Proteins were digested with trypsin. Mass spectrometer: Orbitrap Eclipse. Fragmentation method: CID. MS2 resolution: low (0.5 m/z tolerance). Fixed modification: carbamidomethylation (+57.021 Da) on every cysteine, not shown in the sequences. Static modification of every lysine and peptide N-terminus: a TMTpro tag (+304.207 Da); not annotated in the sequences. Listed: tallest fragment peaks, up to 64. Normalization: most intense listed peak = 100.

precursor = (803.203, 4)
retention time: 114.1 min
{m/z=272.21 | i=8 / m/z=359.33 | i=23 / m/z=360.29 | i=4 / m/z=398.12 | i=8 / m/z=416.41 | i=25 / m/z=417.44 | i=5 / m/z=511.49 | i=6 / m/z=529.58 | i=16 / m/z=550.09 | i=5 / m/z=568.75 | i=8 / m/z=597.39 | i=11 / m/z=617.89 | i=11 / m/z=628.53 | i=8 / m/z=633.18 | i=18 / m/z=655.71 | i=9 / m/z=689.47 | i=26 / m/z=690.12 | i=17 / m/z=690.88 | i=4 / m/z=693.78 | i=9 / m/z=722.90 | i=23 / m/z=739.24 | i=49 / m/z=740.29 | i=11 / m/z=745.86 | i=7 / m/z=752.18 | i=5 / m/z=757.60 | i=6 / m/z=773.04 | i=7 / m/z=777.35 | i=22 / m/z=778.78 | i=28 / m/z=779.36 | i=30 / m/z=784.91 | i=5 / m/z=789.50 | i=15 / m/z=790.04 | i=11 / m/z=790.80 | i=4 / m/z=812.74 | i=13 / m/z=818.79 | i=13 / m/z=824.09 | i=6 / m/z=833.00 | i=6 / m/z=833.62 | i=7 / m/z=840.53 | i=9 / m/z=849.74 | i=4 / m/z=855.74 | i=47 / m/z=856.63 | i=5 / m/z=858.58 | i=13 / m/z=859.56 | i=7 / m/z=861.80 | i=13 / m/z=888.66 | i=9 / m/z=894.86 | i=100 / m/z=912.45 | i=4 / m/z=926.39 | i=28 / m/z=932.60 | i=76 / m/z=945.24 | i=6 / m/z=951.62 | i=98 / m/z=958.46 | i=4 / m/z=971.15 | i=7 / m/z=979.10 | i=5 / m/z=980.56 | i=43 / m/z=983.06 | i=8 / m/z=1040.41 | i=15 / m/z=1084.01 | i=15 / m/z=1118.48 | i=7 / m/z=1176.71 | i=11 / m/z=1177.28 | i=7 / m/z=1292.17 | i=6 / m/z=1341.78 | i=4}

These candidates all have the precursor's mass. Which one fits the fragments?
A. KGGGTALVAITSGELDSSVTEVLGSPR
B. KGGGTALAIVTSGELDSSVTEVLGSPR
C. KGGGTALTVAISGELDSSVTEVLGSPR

B
Matched b and y ion counts: 20 for A, 22 for B and 20 for C.

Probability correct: 99%
Ions assigned:
272.21: y2
359.33: y3
416.41: y4
529.58: y5
628.53: y6
757.60: y7
858.58: y8
597.39: b7++
633.18: b8++
689.47: b9++
739.24: b10++
789.50: b11++
861.80: b13++
926.39: b14++
983.06: b15++
1040.41: b16++
1084.01: b17++
1292.17: b21++
511.49: y5-H2O
840.53: y8-H2O
1176.71: b19++ or b7-NH3
360.29: y3 iso1
417.44: y4 iso1
859.56: y8 iso1